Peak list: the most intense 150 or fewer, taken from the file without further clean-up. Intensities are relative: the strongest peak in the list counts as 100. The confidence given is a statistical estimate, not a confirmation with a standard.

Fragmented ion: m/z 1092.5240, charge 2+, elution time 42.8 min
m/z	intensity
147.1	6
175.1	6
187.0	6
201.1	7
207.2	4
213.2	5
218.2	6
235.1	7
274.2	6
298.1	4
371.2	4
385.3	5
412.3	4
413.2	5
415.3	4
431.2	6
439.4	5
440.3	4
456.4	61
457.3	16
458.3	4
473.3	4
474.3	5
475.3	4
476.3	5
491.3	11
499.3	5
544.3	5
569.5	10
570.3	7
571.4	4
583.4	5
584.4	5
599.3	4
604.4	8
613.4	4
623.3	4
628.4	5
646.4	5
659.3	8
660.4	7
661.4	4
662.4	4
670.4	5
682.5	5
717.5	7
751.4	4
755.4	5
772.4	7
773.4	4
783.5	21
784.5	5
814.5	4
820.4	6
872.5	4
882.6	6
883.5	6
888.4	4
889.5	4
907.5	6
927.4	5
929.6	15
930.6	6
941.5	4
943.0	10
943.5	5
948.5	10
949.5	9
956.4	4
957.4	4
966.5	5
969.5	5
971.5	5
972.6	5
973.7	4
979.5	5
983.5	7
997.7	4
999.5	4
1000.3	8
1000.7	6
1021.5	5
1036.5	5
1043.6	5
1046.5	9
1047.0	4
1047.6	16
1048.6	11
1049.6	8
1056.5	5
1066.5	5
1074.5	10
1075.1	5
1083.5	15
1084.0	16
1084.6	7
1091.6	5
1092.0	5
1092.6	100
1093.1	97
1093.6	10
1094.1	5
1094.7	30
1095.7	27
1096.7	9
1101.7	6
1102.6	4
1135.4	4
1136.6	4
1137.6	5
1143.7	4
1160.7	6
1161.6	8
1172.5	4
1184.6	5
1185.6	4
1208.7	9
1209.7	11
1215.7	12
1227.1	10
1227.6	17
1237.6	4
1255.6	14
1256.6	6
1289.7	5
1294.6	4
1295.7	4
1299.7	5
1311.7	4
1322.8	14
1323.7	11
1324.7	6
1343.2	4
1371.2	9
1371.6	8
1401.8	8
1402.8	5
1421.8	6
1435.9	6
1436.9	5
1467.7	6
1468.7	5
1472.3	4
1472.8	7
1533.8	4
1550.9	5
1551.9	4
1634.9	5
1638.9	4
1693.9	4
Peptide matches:
1. LWAC(cam)DHWNTAPDILC(cam)LAK	0.99
Modifications: carbamidomethylation on C4 and carbamidomethylation on C15 | Calculated mass: 2183.0292 Da | Explained intensity: 20% | Organism: Nitrosopumilus maritimus | Residues the ladder does not order: L1-W2, C4-D5, P11-D12, C15-L16
Annotation: 147.1 y1, 201.1 y2-NH3, 218.2 y2, 371.2 b3, 473.3 y4-H2O, 474.3 y4-NH3, 491.3 y4, 604.4 y5, 646.4 b5, 717.5 y6, 755.4 a6, 783.5 b6, 784.5 b6 M+1, 814.5 y7-H2O, 907.5 y15 2+, 929.6 y8, 930.6 y8 M+1, 941.5 a7, 943.0 y16 2+, 969.5 b7, 1000.7 y9, 1066.5 b8-NH3, 1083.5 b8, 1101.7 y10, 1102.6 y10 M+1, 1184.6 b9, 1185.6 b9 M+1, 1215.7 y11, 1237.6 b10-H2O, 1255.6 b10, 1256.6 b10 M+1, 1401.8 y12, 1402.8 y12 M+1, 1467.7 b12, 1468.7 b12 M+1, 1693.9 b14

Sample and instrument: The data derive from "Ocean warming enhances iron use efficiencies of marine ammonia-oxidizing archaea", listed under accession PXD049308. Taxonomy: Nitrosopumilus maritimus SCM1. Sample conditions: strain: SCM1; material: whole cells; medium: trace metal clean medium with 1 mM ammonia. Digestion enzyme: trypsin. Instrument = Orbitrap Fusion. Fragment tolerance: 0.5 m/z.